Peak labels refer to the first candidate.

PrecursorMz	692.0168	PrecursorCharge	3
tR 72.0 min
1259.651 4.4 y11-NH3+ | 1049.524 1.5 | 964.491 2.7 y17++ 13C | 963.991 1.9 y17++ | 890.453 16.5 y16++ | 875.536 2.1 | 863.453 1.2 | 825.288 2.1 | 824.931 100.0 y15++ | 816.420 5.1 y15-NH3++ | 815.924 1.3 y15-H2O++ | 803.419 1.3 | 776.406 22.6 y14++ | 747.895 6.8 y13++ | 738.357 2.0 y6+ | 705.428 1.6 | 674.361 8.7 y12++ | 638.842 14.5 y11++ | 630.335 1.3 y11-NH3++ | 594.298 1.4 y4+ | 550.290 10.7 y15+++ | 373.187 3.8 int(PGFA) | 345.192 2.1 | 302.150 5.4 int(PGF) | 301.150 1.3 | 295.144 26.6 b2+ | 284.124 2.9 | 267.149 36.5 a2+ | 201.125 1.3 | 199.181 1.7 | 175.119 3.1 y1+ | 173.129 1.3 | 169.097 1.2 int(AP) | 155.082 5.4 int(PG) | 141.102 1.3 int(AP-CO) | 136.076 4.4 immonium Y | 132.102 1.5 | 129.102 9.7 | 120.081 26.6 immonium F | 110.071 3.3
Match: FFMPGFAPLTARGSQQYR (very high)
Formula: C96H140N26O24S
Calculated mass: 2073.0255 Da
Error: +1.5 ppm
Cleavages seen: 10 of 17
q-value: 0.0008
Protein match: Tubulin beta-3 chain (TUBB3, Q13509)
Taxon: Homo sapiens
Observed mass: 2073.029 Da

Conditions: Species in the dataset: Escherichia coli and Homo sapiens. Sample details: strain: A549; material: cells. The experiment did not involve protease digestion of the sample. Precursors were fragmented using HCD; instrument: Orbitrap Exploris 480.